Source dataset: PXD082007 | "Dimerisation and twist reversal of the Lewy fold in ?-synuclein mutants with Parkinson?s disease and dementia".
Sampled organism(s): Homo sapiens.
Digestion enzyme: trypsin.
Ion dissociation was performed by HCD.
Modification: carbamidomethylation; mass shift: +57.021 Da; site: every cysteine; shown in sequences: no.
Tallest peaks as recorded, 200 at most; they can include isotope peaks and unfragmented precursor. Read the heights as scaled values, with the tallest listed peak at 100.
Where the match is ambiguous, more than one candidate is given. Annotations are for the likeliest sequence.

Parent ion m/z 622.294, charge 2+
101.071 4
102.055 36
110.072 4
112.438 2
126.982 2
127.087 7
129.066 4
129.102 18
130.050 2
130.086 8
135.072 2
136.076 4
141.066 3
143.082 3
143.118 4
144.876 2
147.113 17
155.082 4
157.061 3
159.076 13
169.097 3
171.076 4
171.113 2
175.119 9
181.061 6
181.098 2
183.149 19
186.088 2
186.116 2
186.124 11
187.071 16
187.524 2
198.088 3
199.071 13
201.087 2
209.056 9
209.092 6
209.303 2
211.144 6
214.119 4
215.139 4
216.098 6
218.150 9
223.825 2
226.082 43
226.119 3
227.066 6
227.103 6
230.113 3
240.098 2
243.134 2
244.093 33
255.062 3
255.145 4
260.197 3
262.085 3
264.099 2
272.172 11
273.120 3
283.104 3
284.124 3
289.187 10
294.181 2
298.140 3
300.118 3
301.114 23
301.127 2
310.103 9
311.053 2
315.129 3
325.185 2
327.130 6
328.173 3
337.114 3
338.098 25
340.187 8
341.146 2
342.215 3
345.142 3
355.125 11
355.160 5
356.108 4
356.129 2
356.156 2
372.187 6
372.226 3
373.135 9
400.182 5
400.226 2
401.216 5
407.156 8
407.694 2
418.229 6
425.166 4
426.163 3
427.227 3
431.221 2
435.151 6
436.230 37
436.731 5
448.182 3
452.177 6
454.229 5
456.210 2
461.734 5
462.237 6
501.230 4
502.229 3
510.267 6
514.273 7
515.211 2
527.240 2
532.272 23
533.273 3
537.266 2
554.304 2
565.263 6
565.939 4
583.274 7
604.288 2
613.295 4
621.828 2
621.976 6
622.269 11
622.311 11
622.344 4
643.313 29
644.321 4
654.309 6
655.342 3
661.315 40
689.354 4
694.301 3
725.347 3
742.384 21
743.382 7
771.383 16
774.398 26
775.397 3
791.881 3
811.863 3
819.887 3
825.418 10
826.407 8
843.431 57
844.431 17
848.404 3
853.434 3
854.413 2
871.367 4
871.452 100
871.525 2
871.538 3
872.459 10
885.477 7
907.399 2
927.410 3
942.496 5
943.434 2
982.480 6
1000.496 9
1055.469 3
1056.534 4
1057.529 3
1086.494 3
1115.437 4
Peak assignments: [(147.113, "y(1)"), (218.150, "y(2)"), (289.187, "y(3)"), (418.229, "y(4)"), (532.272, "y(5)"), (661.315, "y(6)"), (774.398, "y(7)"), (871.452, "y(8)"), (436.230, "y(8)++"), (1000.496, "y(9)"), (244.093, "b(2)"), (373.135, "b(3)"), (583.274, "b(5)"), (129.102, "y(1)-H2O"), (130.086, "y(1)-NH3"), (853.434, "y(8)-H2O"), (427.227, "y(8)-H2O++"), (982.480, "y(9)-H2O"), (226.082, "b(2)-H2O"), (227.066, "b(2)-NH3"), (355.125, "b(3)-H2O"), (356.108, "b(3)-NH3"), (452.177, "b(4)-H2O"), (565.263, "b(5)-H2O"), (694.301, "b(6)-H2O"), (102.055, "a(1)"), (216.098, "a(2)"), (345.142, "a(3)"), (143.082, "internal AA"), (183.149, "internal PI-CO"), (201.087, "internal EA"), (209.092, "internal EP-H2O"), (211.144, "internal PI"), (215.139, "internal IE-CO"), (227.103, "internal EP"), (243.134, "internal IE"), (315.129, "internal NEA"), (340.187, "internal EPI"), (341.146, "internal NEP"), (454.229, "internal NEPI"), (654.309, "internal PIENEA"), (356.129, "b(3)-H2O isotope"), (436.731, "y(8)++ isotope"), (533.273, "y(5) isotope"), (775.397, "y(7) isotope"), (872.459, "y(8) isotope")]
Match: ENEPIENEAAK
Match probability: 99%
PTMs: none | Formula: C51H82N14O22 | Calculated mass: 1242.5728 Da | Explained intensity: 47% | Bonds covered: 9 of 10 | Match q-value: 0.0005 | Taxon: Homo sapiens | Precursor neutral mass: 1242.573 Da